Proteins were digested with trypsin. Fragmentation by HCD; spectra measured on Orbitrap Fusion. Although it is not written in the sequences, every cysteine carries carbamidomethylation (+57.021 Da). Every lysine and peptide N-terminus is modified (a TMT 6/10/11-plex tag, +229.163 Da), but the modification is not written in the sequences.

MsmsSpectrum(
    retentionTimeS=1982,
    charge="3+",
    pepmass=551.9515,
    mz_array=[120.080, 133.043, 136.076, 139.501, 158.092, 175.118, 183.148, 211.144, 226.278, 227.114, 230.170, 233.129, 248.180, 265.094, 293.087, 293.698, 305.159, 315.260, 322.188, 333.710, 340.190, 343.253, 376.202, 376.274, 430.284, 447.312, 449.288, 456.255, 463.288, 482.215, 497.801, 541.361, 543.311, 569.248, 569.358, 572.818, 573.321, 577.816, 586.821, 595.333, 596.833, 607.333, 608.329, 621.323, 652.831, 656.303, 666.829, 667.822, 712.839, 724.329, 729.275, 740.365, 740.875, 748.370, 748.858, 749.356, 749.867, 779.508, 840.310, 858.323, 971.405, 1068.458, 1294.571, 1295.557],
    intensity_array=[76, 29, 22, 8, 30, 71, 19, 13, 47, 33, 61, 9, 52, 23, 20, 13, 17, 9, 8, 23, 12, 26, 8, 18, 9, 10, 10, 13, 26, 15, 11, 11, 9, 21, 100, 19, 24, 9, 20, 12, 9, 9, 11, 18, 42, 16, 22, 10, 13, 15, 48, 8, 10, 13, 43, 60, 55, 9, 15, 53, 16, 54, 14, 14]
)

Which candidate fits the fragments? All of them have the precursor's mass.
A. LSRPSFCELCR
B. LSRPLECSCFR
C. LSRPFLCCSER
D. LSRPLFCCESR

LSRPLECSCFR, labeled B. How many b and y ions does each candidate match? 8 for A, 17 for B, 8 for C and 9 for D.

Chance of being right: 99%
What each peak is: 120.080 imm. F, 133.043 imm. C(cam), 158.092 y1-17, 175.118 y1, 183.148 internal-PL-28, 211.144 internal-PL, 230.170 whole tag, 293.698 b3^2, 305.159 y2-17, 315.260 a1, 322.188 y2, 333.710 b4-17^2, 343.253 b1, 430.284 b2, 463.288 b6^2, 482.215 y3, 543.311 b7^2, 569.248 y4, 569.358 b3-17, 577.816 b8-18^2, 586.821 b8^2, 656.303 y10^2, 666.829 b9^2, 729.275 y5, 740.365 b10^2, 779.508 b5-17, 840.310 y6-18, 858.323 y6, 971.405 y7, 1068.458 y8, 1294.571 y10-17